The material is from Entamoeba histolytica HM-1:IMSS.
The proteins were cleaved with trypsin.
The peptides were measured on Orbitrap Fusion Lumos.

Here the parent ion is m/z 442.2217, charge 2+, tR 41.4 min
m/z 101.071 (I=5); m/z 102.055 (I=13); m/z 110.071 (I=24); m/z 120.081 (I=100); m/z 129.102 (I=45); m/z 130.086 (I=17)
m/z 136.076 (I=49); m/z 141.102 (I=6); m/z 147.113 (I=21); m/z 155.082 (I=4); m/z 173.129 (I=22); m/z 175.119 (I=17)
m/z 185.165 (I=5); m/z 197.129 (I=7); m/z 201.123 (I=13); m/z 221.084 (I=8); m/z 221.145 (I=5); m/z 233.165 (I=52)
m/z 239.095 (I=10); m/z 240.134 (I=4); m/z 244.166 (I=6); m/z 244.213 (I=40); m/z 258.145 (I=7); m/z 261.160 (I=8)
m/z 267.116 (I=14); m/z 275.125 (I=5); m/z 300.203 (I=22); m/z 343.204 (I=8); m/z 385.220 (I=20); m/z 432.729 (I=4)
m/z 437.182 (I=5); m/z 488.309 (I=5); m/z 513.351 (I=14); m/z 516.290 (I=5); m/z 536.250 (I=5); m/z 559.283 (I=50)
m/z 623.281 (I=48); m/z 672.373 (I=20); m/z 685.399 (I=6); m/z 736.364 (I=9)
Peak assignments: 175.12 = y1, 437.18 = y3, 536.25 = y4, 623.28 = y5, 736.36 = y6, 261.16 = b2, 559.28 = y5-CH4SO, 233.17 = a2, 120.08 = imm(F)
Putative peptide: FLSVM(+15.99)DR
Estimated confidence: almost certain, 99%
PTMs: oxidation on M5
Monoisotopic mass: 882.4269 Da
Mass error: +2.2 ppm
Explained intensity: 41%
Cleavages seen: 5 of 6
Protein's organism: Entamoeba histolytica
Residues the ladder does not order: M5-D6